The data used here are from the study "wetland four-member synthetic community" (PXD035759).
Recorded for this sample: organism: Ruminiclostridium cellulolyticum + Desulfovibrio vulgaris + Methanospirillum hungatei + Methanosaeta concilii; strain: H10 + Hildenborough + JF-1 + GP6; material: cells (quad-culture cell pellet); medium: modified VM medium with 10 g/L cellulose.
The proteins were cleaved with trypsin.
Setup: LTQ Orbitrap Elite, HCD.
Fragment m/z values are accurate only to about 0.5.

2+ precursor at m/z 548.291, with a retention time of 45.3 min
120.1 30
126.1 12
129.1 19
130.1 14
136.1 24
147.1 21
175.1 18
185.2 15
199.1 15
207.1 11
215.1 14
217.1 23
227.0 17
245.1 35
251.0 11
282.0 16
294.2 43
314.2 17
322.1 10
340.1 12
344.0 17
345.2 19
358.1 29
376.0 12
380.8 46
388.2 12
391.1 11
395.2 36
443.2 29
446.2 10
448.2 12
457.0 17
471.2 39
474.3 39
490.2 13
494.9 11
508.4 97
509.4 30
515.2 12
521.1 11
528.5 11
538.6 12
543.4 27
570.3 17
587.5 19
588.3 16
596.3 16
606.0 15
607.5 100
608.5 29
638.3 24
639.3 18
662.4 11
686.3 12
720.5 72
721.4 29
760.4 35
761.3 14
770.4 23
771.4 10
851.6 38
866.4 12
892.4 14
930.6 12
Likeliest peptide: EDMLVLTFK, 99%
PTMs: none
Chemical formula: C50H82N10O15S
Matched intensity: 47%
Cleavages seen: 7 of 8
Organism: Ruminiclostridium cellulolyticum
Order taken from the database: E1-D2
Matched peaks:
147.1,y1
294.2,y2
395.2,y3
508.4,y4
607.5,y5
720.5,y6
851.6,y7
245.1,b2
227.0,b2-H2O
358.1,b3-H2O
471.2,b4-H2O
570.3,b5-H2O
217.1,a2
120.1,imm F
509.4,y4 13C
608.5,y5 13C
721.4,y6 13C